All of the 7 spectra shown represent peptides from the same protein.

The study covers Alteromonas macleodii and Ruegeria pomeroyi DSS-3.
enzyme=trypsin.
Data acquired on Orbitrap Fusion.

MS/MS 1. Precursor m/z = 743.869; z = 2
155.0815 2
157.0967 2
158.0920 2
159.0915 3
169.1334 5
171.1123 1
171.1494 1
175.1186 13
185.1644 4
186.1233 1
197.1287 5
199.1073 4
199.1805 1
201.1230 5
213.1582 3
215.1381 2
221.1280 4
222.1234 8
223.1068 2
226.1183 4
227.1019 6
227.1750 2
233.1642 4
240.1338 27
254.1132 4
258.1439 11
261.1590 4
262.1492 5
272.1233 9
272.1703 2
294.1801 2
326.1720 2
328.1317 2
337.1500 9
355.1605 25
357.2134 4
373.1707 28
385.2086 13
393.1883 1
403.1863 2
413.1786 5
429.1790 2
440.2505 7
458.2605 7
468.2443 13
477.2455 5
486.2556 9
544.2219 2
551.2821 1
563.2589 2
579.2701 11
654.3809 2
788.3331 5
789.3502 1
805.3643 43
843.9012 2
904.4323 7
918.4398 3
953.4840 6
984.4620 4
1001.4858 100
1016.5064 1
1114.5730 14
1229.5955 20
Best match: EKDLPVPEWMSR
P(correct): 0.99
Ion assignments: y_1-NH3 at 158.0920 | W immonium at 159.0915 | internal-PV-CO at 169.1334 | y_1 at 175.1186 | internal-PV at 197.1287 | internal-PE-CO at 199.1073 | internal-PE at 227.1019 | b_2-H2O at 240.1338 | b_2 at 258.1439 | y_2 at 262.1492 | internal-PVP at 294.1801 | internal-DLP at 326.1720 | b_3-H2O at 355.1605 | internal-KDL at 357.2134 | b_3 at 373.1707 | y_3 at 393.1883 | y_6²⁺ at 403.1863 | internal-PEW at 413.1786 | a_4 at 458.2605 | b_4-H2O at 468.2443 | b_4 at 486.2556 | internal-PEWM at 544.2219 | y_4 at 579.2701 | y_6-NH3 at 788.3331 | y_6 at 805.3643 | y_7 at 904.4323 | y_8-NH3 at 984.4620 | y_8 at 1001.4858 | y_9 at 1114.5730 | y_10 at 1229.5955

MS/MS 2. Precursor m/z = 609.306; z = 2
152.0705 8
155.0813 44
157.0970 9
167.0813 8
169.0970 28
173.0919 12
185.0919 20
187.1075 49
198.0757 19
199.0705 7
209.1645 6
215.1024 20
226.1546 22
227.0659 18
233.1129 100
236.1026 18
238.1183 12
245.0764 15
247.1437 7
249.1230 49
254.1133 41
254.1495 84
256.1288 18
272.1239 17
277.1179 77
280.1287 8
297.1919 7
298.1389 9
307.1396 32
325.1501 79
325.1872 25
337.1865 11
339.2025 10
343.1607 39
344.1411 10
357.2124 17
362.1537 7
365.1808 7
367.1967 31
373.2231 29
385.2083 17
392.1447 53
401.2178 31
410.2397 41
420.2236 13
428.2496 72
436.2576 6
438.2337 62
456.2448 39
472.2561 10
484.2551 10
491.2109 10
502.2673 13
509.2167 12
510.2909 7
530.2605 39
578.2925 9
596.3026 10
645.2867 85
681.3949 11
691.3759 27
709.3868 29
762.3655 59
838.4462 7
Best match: APSSIPGVFEDV
P(correct): 0.99
Ion assignments: b_2 at 169.0970 | y_2-H2O at 215.1024 | y_2 at 233.1129 | b_3-H2O at 238.1183 | internal-PSS-H2O at 254.1133 | internal-PGV at 254.1495 | b_3 at 256.1288 | internal-PSS at 272.1239 | b_4-H2O at 325.1501 | b_4 at 343.1607 | y_3-H2O at 344.1411 | y_3 at 362.1537 | internal-PSSI at 385.2083 | internal-FED at 392.1447 | internal-PGVF at 401.2178 | a_5 at 428.2496 | b_5-H2O at 438.2337 | b_5 at 456.2448 | y_4-H2O at 491.2109 | internal-PGVFE at 530.2605 | internal-PGVFED at 645.2867 | a_8 at 681.3949 | b_8-H2O at 691.3759 | b_8 at 709.3868 | y_7 at 762.3655 | b_9-H2O at 838.4462

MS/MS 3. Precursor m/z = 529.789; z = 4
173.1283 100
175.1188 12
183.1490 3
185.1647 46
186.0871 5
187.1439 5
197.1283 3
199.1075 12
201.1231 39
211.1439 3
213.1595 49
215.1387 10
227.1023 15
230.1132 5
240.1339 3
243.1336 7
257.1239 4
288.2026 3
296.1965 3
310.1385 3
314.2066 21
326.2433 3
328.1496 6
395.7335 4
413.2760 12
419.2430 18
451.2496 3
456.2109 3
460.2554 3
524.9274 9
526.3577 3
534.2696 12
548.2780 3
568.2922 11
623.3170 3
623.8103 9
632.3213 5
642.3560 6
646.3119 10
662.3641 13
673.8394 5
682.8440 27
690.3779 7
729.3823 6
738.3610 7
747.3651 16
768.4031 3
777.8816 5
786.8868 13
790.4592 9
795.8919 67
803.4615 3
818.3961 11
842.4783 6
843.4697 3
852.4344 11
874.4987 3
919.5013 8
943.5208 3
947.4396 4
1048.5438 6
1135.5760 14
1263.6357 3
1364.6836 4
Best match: TVIVIPETQSEEKKDMLR
P(correct): 0.99
Ion assignments: a_2 at 173.1283 | y_1 at 175.1188 | internal-IP-CO at 183.1490 | internal-VI-CO at 185.1647 | internal-PE-CO at 199.1075 | b_2 at 201.1231 | internal-IP at 211.1439 | internal-VI at 213.1595 | internal-PE at 227.1023 | internal-TQ at 230.1132 | y_2 at 288.2026 | b_3-H2O at 296.1965 | internal-PET-H2O at 310.1385 | b_3 at 314.2066 | internal-IVI at 326.2433 | internal-PET at 328.1496 | y_6²⁺ at 395.7335 | b_4 at 413.2760 | y_3 at 419.2430 | y_7-H2O²⁺ at 451.2496 | internal-PETQ at 456.2109 | y_7²⁺ at 460.2554 | b_5 at 526.3577 | y_4 at 534.2696 | y_9²⁺ at 568.2922 | y_10-H2O²⁺ at 623.3170 | y_10-NH3²⁺ at 623.8103 | y_10²⁺ at 632.3213 | y_5 at 662.3641 | y_11-H2O²⁺ at 673.8394 | y_11²⁺ at 682.8440 | y_12-H2O²⁺ at 738.3610 | y_12²⁺ at 747.3651 | y_13-H2O²⁺ at 786.8868 | y_6 at 790.4592 | y_13²⁺ at 795.8919 | y_14²⁺ at 852.4344 | y_7 at 919.5013 | y_8 at 1048.5438 | y_9 at 1135.5760 | y_10 at 1263.6357 | y_11 at 1364.6836

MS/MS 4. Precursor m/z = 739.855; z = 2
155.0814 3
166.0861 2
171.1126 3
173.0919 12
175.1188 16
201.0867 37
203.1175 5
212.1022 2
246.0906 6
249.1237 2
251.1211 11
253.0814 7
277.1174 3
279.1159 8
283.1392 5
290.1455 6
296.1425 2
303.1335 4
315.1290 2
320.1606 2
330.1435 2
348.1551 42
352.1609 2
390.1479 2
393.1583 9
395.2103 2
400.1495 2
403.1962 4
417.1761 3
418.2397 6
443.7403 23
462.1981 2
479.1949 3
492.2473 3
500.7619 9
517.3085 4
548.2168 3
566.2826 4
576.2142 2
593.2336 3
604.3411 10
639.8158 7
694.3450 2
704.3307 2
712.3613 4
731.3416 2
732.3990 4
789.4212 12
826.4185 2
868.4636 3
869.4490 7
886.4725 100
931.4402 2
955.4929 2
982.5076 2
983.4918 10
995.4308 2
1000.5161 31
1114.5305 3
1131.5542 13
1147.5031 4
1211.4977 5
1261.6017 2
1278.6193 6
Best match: AEFMNPGQSVKDR
P(correct): 0.99
Ion assignments: internal-PG at 155.0814 | a_2 at 173.0919 | y_1 at 175.1188 | b_2 at 201.0867 | internal-NP at 212.1022 | internal-MN at 246.0906 | internal-EF-CO at 249.1237 | internal-FM-CO at 251.1211 | internal-EF at 277.1174 | internal-FM at 279.1159 | internal-PGQ at 283.1392 | y_2 at 290.1455 | a_3 at 320.1606 | b_3-H2O at 330.1435 | b_3 at 348.1551 | internal-FMN at 393.1583 | y_7²⁺ at 395.2103 | y_3 at 418.2397 | y_8²⁺ at 443.7403 | b_4 at 479.1949 | y_9-NH3²⁺ at 492.2473 | y_9²⁺ at 500.7619 | y_4 at 517.3085 | y_10²⁺ at 566.2826 | b_5-NH3 at 576.2142 | b_5 at 593.2336 | y_5 at 604.3411 | y_11²⁺ at 639.8158 | y_12²⁺ at 704.3307 | parent-NH3²⁺ at 731.3416 | y_6 at 732.3990 | y_7 at 789.4212 | y_8-H2O at 868.4636 | y_8-NH3 at 869.4490 | y_8 at 886.4725 | y_9-H2O at 982.5076 | y_9-NH3 at 983.4918 | y_9 at 1000.5161 | y_10-NH3 at 1114.5305 | y_10 at 1131.5542 | y_11-NH3 at 1261.6017 | y_11 at 1278.6193

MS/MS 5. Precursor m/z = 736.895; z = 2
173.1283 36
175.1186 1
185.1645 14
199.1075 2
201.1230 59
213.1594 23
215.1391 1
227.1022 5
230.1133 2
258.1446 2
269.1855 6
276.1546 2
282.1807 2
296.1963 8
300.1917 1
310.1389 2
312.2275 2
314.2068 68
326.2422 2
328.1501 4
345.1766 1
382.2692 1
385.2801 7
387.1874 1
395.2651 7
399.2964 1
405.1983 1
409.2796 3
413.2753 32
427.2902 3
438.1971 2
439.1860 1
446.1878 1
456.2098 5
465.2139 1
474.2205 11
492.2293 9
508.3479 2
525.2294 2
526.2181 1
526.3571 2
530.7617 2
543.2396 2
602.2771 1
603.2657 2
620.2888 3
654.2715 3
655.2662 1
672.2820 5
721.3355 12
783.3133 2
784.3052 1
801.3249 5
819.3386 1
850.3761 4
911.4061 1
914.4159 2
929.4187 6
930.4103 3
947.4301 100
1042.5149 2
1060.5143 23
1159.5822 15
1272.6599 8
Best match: TVIVIPETQSEEK
P(correct): 0.99
Ion assignments: a_2 at 173.1283 | internal-VI-CO at 185.1645 | internal-PE-CO at 199.1075 | b_2 at 201.1230 | internal-VI at 213.1594 | internal-PE at 227.1022 | internal-TQ at 230.1133 | y_2-H2O at 258.1446 | y_2 at 276.1546 | b_3-H2O at 296.1963 | internal-PET-H2O at 310.1389 | internal-VIV at 312.2275 | b_3 at 314.2068 | internal-IVI at 326.2422 | internal-PET at 328.1501 | a_4 at 385.2801 | y_3-H2O at 387.1874 | b_4-H2O at 395.2651 | y_3 at 405.1983 | b_4 at 413.2753 | internal-ETQS at 446.1878 | internal-PETQ at 456.2098 | y_8-H2O²⁺ at 465.2139 | y_8²⁺ at 474.2205 | y_4 at 492.2293 | b_5-H2O at 508.3479 | b_5 at 526.3571 | y_9²⁺ at 530.7617 | internal-PETQS at 543.2396 | y_5-H2O at 602.2771 | y_5-NH3 at 603.2657 | y_5 at 620.2888 | internal-PETQSE at 672.2820 | y_6 at 721.3355 | y_7 at 850.3761 | y_8-H2O at 929.4187 | y_8-NH3 at 930.4103 | y_8 at 947.4301 | y_9 at 1060.5143 | y_10 at 1159.5822 | y_11 at 1272.6599

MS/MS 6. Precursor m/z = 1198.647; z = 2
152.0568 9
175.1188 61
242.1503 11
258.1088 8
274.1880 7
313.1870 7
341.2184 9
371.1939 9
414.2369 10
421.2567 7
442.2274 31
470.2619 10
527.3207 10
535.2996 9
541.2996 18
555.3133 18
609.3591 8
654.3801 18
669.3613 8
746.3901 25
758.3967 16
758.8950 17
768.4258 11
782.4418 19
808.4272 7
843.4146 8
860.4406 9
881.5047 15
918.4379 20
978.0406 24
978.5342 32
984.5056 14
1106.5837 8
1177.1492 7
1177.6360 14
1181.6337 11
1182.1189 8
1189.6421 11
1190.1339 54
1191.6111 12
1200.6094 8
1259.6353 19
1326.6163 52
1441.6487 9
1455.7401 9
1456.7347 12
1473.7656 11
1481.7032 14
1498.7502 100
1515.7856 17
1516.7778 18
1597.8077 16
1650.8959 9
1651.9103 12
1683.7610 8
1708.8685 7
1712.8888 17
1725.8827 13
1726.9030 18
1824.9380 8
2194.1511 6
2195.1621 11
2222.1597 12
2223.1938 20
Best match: LAGAELVQVPAAPYRNPNNFVR
P(correct): 0.99
Ion assignments: y_1 at 175.1188 | b_3 at 242.1503 | internal-GAE at 258.1088 | y_2 at 274.1880 | b_4 at 313.1870 | internal-LVQ at 341.2184 | internal-GAEL at 371.1939 | a_5 at 414.2369 | y_3 at 421.2567 | b_5 at 442.2274 | internal-ELVQ at 470.2619 | a_6 at 527.3207 | y_4 at 535.2996 | b_6 at 555.3133 | b_7 at 654.3801 | y_6 at 746.3901 | y_13²⁺ at 758.3967 | y_13²⁺+i at 758.8950 | b_8 at 782.4418 | y_7-NH3 at 843.4146 | y_7 at 860.4406 | b_9 at 881.5047 | y_17²⁺ at 978.0406 | y_17²⁺+i at 978.5342 | y_20²⁺ at 1106.5837 | parent-H2O²⁺ at 1189.6421 | parent-NH3²⁺ at 1190.1339 | y_10-NH3 at 1259.6353 | y_13-NH3 at 1498.7502 | y_13 at 1515.7856 | y_13+i at 1516.7778 | y_14-NH3 at 1597.8077 | b_16 at 1650.8959 | b_16+i at 1651.9103 | y_15-NH3 at 1725.8827 | y_16-NH3 at 1824.9380 | y_20-H2O at 2194.1511 | y_20-NH3 at 2195.1621 | b_21 at 2222.1597

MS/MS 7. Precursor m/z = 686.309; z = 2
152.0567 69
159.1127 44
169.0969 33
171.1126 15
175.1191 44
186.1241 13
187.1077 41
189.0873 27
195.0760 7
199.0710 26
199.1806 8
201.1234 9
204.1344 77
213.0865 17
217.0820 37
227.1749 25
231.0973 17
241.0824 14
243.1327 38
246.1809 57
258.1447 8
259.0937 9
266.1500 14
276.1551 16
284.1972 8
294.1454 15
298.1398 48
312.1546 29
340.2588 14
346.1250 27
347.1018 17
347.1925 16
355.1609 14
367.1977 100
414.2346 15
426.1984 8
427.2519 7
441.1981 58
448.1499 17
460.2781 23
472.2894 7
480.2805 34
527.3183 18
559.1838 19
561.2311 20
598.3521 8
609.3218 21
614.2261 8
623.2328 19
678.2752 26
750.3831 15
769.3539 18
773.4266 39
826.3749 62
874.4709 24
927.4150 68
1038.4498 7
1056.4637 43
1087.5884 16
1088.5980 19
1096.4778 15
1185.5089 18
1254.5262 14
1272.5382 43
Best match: VSEETGC[Carbamidomethyl]EIYGK
P(correct): 0.99
Ion assignments: a_2 at 159.1127 | b_2-H2O at 169.0969 | y_2-H2O at 186.1241 | b_2 at 187.1077 | internal-SE-CO at 189.0873 | internal-SE-H2O at 199.0710 | y_2 at 204.1344 | internal-ET-H2O at 213.0865 | internal-SE at 217.0820 | internal-ET at 231.0973 | internal-EE-H2O at 241.0824 | internal-EI at 243.1327 | internal-EE at 259.0937 | b_3-H2O at 298.1398 | internal-SEE at 346.1250 | internal-GC[Carbamidomethyl]E at 347.1018 | y_3 at 367.1977 | internal-ETGC[Carbamidomethyl] at 448.1499 | y_4 at 480.2805 | y_5 at 609.3218 | y_6 at 769.3539 | y_7 at 826.3749 | y_8 at 927.4150 | y_9-H2O at 1038.4498 | y_9 at 1056.4637 | y_10 at 1185.5089 | y_11-H2O at 1254.5262 | y_11 at 1272.5382

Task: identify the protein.
Pyridoxal-phosphate dependent enzyme (SPO1921, Q5LS49, Ruegeria pomeroyi).

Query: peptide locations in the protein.
VSEETGCEIYGK (22-33), AEFMNPGQSVKDR (34-46), TVIVIPETQSEEK (90-102), TVIVIPETQSEEKKDMLR (90-107), LAGAELVQVPAAPYRNPNNFVR (108-129), EKDLPVPEWMSR (321-332), APSSIPGVFEDV (333-344).

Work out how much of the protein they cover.
89 of its 344 residues (26%).